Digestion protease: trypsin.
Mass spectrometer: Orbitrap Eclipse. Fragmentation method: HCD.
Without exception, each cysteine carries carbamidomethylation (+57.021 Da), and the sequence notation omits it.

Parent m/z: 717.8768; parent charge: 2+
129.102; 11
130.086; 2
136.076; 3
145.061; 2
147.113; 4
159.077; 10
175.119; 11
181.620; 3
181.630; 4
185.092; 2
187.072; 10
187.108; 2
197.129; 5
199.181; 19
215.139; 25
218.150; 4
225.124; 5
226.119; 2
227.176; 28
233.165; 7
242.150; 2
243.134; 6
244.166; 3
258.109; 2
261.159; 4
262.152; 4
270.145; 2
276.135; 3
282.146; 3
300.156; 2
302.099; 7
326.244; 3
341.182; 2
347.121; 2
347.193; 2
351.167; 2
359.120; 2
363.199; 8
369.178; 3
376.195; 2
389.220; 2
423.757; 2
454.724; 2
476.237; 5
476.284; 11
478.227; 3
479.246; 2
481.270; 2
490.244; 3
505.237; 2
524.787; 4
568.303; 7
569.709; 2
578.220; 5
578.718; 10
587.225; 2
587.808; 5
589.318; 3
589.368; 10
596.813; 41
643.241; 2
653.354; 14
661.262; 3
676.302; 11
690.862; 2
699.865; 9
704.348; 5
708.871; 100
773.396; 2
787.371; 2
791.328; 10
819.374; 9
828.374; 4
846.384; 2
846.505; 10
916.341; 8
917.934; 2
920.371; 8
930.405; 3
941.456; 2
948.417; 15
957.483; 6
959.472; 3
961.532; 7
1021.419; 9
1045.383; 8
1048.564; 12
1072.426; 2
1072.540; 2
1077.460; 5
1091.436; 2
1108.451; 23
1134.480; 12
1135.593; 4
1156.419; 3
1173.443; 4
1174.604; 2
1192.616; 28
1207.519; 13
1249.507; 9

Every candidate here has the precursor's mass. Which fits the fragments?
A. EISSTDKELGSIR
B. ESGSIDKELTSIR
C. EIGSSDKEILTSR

C
For the b and y ions, the match counts are 5 for A, 10 for B and 20 for C.

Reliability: 99%
Marked peaks: 175.119 (y1), 262.152 (y2), 363.199 (y3), 476.284 (y4), 589.368 (y5), 846.505 (y7), 423.757 (y7^2), 961.532 (y8), 481.270 (y8^2), 1048.564 (y9), 524.787 (y9^2), 1135.593 (y10), 568.303 (y10^2), 1192.616 (y11), 596.813 (y11^2), 653.354 (y12^2), 243.134 (b2), 300.156 (b3), 846.384 (b8), 959.472 (b9), 1174.604 (y11-18), 587.808 (y11-18^2), 225.124 (b2-18), 282.146 (b3-18), 369.178 (b4-18), 828.374 (b8-18), 941.456 (b9-18), 215.139 (a2), 708.871 (parent-18^2), 145.061 (int GS), 199.181 (int IL-28), 227.176 (int IL), 347.121 (int GSSD)
Apparently also in the isolation window: DADGEEDDIEEAK (2+), giving 147.113 (y1), 187.072 (b2), 218.150 (y2), 302.099 (b3), 347.193 (y3), 359.120 (b4), 476.237 (y4), 589.318 (y5), 704.348 (y6), 819.374 (y7), 948.417 (y8), 1077.460 (y9), 1134.480 (y10), 1249.507 (y11)